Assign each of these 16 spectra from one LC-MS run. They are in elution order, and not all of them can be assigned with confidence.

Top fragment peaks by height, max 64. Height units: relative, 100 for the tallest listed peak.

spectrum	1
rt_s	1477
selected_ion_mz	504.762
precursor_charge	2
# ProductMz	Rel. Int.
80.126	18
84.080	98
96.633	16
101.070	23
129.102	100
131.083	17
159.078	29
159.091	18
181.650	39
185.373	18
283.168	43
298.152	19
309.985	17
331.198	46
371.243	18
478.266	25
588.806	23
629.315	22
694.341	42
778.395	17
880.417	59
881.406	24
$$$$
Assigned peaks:
ion	m/z
y1-H2O	129.102
imm. K-NH3	84.080
y7	880.417
y3	331.198
y6	694.341
y4	478.266
b2-NH3	298.152
imm. W	159.091
Possible sequences:
#1 KWSEFPSK (prob. 99%)
Mods: none
Chemical formula: C48H69N11O13

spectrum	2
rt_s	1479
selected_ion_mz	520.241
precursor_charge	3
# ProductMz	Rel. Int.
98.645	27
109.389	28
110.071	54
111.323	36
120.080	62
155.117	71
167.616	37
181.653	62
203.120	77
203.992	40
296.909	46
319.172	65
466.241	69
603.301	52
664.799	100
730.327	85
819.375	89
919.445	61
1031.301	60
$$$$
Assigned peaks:
ion	m/z
y12 2+	664.799
y7	819.375
y13 2+	730.327
a2	203.120
y4	466.241
y3	319.172
imm. F	120.080
imm. H	110.071
y5	603.301
Possible sequences:
#1 VMDSHAVSEHFSGR (prob. 90%)
Mods: none
Chemical formula: C65H99N21O22S

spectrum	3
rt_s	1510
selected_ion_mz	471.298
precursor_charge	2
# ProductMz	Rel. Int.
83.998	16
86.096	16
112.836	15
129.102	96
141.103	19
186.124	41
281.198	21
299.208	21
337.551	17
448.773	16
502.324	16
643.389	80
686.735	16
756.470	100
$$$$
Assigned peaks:
ion	m/z
y6	756.470
y5	643.389
b2	186.124
b3	299.208
b3-H2O	281.198
imm. L/I	86.096
Possible sequences:
#1 KGLKPDKR (prob. 45%)
#2 GKLNGIALR (prob. 20%)
#3 something unlisted (prob. 35%)

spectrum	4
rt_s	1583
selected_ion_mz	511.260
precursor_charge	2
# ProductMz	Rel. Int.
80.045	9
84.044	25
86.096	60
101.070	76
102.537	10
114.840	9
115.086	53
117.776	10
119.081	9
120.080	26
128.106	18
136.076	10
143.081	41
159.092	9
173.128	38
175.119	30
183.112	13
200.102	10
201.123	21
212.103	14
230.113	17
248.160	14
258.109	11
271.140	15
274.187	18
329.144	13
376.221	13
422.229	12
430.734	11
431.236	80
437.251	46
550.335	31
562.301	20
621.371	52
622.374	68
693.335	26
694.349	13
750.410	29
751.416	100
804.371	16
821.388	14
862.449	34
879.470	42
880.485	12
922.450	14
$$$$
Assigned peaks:
ion	m/z
imm. Q	101.070
a2	173.128
y5	693.335
imm. Q-NH3	84.044
b2	201.123
y4	562.301
y6-NH3	804.371
y2	248.160
y6	821.388
y7	922.450
b2-H2O	183.112
y3	376.221
imm. W	159.092
Possible sequences:
#1 VTQMWQTK (prob. 99%)
Mods: none
Chemical formula: C45H72N12O13S
Probably mixed in: AAQEALYVR/2 at m/z 510.78, with b2 143.081, y1 175.119, b3 271.140, y2 274.187, y3 437.251, y4 550.335, y5 621.371, y6 750.410

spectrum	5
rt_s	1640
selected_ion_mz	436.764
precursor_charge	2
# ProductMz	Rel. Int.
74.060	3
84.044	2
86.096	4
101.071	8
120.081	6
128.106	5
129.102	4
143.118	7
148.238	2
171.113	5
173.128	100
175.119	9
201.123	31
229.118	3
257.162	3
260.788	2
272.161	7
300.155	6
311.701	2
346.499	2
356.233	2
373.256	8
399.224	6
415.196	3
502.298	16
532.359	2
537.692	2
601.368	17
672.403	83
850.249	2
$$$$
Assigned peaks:
ion	m/z
a2	173.128
y6	672.403
b2	201.123
y5	601.368
y4	502.298
y1	175.119
y3	373.256
int(VA-CO)	143.118
b3	272.161
int(VAVE)	399.224
int(AVE)	300.155
int(VA)	171.113
y2-NH3	257.162
a1	74.060
int(VE)	229.118
imm. E-H2O	84.044
y3-NH3	356.233
Possible sequences:
#1 TVAVEVVR (prob. 99%)
Mods: none
Chemical formula: C38H69N11O12

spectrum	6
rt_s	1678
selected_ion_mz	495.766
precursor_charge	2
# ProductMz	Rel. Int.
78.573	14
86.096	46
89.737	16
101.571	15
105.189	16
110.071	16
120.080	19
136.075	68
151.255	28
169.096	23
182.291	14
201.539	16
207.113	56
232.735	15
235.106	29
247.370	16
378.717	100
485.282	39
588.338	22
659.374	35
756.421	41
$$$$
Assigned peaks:
ion	m/z
y7 2+	378.717
imm. Y	136.075
a2	207.113
imm. L/I	86.096
y7	756.421
y6	659.374
b2	235.106
int(AP)	169.096
y5	588.338
Possible sequences:
#1 YAPAVNIDK (prob. 90%)
Mods: none
Chemical formula: C45H71N11O14

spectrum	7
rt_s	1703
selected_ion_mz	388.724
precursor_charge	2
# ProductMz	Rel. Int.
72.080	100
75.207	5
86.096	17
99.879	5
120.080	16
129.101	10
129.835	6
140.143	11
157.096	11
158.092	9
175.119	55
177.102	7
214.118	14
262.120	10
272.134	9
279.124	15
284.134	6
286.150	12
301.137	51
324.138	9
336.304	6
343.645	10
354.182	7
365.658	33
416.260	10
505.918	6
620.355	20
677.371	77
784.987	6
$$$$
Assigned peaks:
ion	m/z
imm. V	72.080
y6	677.371
y1	175.119
y5	620.355
imm. L/I	86.096
imm. F	120.080
b3	214.118
y2-NH3	286.150
b2	157.096
a2	129.101
y3	416.260
int(GGF)	262.120
y1-NH3	158.092
Possible sequences:
#1 VGGFLQR (prob. 98%)
Mods: none
Chemical formula: C35H57N11O9

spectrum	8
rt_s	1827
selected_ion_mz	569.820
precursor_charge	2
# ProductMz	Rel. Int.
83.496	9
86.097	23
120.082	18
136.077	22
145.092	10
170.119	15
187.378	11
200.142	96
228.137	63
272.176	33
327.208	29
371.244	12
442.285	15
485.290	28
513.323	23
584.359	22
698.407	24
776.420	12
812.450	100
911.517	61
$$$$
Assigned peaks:
ion	m/z
y8	812.450
a2	200.142
b2	228.137
y9	911.517
y2	272.176
b3	327.208
y7	698.407
y5	513.323
imm. L/I	86.097
y6	584.359
y4	442.285
y3	371.244
Possible sequences:
#1 NLVNNAAAVPR (prob. 99%)
Mods: none
Chemical formula: C48H83N17O15

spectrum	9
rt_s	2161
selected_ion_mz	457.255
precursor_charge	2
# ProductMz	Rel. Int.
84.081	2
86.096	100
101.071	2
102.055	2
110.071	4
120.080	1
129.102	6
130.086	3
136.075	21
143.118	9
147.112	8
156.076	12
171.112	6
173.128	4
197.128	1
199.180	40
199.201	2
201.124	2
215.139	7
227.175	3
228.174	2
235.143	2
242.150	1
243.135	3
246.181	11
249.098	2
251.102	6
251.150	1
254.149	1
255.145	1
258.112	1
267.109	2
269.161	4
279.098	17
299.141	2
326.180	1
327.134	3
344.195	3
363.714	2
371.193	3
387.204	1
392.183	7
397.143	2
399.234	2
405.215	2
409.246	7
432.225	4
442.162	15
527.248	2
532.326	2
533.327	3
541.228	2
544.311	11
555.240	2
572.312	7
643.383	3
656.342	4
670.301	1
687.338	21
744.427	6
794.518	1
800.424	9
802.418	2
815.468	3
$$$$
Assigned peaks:
ion	m/z
imm. L/I	86.096
a2	199.180
y5	687.338
imm. Y	136.075
int(DY)	279.098
int(DYY)	442.162
y2	246.181
y6	800.424
y1	147.112
y3	409.246
int(IDY)	392.183
y4	572.312
int(DY-CO)	251.102
y1-H2O	129.102
b2	227.175
int(YY)	327.134
y1-NH3	130.086
imm. K-NH3	84.081
int(DYYV)	541.228
int(YY-CO)	299.141
y2-H2O	228.174
y5-NH3	670.301
Possible sequences:
#1 LIDYYVK (prob. 99%)
Mods: none
Chemical formula: C45H68N8O12

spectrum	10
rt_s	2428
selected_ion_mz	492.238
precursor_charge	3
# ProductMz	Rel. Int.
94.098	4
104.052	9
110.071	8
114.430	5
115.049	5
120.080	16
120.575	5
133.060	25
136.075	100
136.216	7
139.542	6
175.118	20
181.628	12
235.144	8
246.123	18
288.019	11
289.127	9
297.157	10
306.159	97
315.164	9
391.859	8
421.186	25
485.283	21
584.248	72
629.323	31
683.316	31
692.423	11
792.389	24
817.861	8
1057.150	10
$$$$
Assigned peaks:
ion	m/z
imm. Y	136.075
y2	306.159
y4	584.248
b6	629.323
y5	683.316
y3	421.186
b7	792.389
y1	175.118
b3-NH3	297.157
b6 2+	315.164
imm. M	104.052
Possible sequences:
#1 KNAVESYVYDMR (prob. 99%)
Mods: none
Chemical formula: C64H99N17O21S

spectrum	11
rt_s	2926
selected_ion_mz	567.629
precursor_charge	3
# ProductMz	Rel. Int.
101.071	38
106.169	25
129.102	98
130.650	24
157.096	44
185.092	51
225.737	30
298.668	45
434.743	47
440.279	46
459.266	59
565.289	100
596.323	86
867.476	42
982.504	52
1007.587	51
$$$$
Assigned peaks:
ion	m/z
y11 2+	565.289
a2	129.102
y6	596.323
y5	459.266
y10	982.504
y6 2+	298.668
b2	157.096
y9	867.476
imm. Q	101.071
Possible sequences:
#1 GVQSTVFDTGIHGLGGR (prob. 90%)
Mods: none
Chemical formula: C73H117N23O24

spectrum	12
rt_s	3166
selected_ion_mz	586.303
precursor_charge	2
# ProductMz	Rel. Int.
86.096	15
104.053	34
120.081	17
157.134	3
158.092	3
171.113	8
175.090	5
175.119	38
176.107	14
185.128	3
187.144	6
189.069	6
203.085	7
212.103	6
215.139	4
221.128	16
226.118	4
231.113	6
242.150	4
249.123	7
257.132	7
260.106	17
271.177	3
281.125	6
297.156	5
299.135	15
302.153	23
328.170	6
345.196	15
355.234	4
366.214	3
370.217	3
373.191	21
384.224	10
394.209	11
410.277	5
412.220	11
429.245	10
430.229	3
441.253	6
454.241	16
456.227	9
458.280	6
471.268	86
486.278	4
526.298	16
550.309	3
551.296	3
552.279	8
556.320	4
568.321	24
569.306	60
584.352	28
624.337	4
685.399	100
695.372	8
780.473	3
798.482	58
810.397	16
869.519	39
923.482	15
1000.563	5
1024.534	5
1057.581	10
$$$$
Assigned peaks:
ion	m/z
imm. F	120.081
y7	810.397
a2	221.128
y8	923.482
imm. L/I	86.096
y6	695.372
b2	249.123
b2-H2O	231.113
y9	1024.534
y5	624.337
Possible sequences:
#1 FTLDASNYIK (prob. 90%)
Mods: none
Chemical formula: C54H82N12O17
Protein's organism: Arabidopsis thaliana
Probably mixed in: LGMALTIPQAR/2 at m/z 585.84, with b2 171.113, y1 175.119, b3 302.153, b4 373.191, y4 471.268, b5 486.278, y5 584.352, y6 685.399, y7 798.482, y8 869.519, y9 1000.563, y10 1057.581

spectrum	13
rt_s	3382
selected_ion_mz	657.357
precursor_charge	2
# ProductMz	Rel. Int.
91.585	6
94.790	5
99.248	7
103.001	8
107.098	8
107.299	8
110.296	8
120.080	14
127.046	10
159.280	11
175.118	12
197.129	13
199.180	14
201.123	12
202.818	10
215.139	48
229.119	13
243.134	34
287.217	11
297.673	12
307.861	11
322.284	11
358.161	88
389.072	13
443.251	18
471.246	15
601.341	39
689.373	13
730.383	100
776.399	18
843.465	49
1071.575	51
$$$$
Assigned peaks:
ion	m/z
y6	730.383
b3	358.161
y9	1071.575
y7	843.465
a2	215.139
y5	601.341
b2	243.134
a4	443.251
b4	471.246
int(DL)	229.119
int(DL-CO)	201.123
y1	175.118
Possible sequences:
#1 LEDLIEQLNAR (prob. 99%)
Mods: none
Chemical formula: C56H96N16O20
Protein's organism: Arabidopsis thaliana

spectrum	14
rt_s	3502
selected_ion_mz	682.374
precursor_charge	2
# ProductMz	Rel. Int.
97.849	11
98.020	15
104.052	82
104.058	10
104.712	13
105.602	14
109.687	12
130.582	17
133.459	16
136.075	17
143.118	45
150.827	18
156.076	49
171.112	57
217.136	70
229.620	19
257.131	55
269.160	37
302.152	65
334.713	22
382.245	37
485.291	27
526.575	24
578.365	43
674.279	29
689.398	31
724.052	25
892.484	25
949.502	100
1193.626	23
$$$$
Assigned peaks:
ion	m/z
y8	949.502
imm. M	104.052
b3	302.152
b2	171.112
a2	143.118
y7	892.484
y10	1193.626
Possible sequences:
#1 GLMLGVEFVKDR (prob. 90%)
Mods: none
Chemical formula: C61H102N16O17S

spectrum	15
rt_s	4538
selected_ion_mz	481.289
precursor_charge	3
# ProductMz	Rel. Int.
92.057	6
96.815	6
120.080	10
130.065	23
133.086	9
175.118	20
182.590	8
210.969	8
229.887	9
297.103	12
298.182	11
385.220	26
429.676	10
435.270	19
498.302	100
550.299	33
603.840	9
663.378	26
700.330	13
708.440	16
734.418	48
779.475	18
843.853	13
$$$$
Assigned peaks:
ion	m/z
b4	498.302
y6	734.418
y4	550.299
y5	663.378
b3	385.220
y1	175.118
y3	435.270
b7	779.475
b6	708.440
b5 2+	298.182
imm. F	120.080
Possible sequences:
#1 RIDLPIAIDFIR (prob. 99%)
Mods: none
Chemical formula: C67H112N18O17

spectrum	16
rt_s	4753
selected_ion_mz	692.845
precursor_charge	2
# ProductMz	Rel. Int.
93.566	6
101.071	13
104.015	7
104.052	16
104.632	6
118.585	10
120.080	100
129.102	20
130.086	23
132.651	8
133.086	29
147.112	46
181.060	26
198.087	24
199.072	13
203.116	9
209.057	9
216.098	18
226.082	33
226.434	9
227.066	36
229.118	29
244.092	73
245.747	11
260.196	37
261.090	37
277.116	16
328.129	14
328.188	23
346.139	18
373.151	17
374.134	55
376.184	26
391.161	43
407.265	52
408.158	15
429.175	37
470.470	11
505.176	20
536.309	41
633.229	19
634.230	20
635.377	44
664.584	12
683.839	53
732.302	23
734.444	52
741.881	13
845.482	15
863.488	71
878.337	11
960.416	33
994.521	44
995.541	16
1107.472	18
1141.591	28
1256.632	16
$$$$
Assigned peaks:
ion	m/z
imm. F	120.080
b2	244.092
y7	863.488
b3-NH3	374.134
p-H2O 2+	683.839
y3	407.265
y6	734.444
y1	147.112
y5	635.377
y8	994.521
b3	391.161
y4	536.309
y2	260.196
int(ME)	261.090
b2-NH3	227.066
b2-H2O	226.082
b8-H2O	960.416
int(EV)	229.118
y9	1141.591
int(VEF)	376.184
y1-NH3	130.086
int(EVV)	328.188
b6-H2O	732.302
y1-H2O	129.102
b4-NH3	505.176
b5-H2O	633.229
b9-H2O	1107.472
a2	216.098
b3-H2O	373.151
imm. M	104.052
y10	1256.632
int(EF)	277.116
int(FME)	408.158
y7-H2O	845.482
a1	101.071
Possible sequences:
#1 QDFMEVVEFLK (prob. 99%)
Mods: none
Chemical formula: C64H97N13O19S

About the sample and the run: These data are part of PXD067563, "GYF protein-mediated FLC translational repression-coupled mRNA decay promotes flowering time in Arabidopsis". The sample comes from Arabidopsis thaliana. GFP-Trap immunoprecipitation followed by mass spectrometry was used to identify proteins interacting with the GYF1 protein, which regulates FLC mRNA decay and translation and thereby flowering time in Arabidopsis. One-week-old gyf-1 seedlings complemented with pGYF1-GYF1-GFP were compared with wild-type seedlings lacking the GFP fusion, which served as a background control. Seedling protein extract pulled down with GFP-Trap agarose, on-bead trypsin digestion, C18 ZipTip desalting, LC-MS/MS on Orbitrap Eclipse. Recorded for this sample: material: seedlings; time: 1 week old; genotype: wild type; treatment: GFP-Trap pull-down; extract: GFP-Trap immunoprecipitate, on-bead digest. Enzyme used for proteolysis: trypsin. Acquisition details: instrument Orbitrap Eclipse, fragmentation HCD.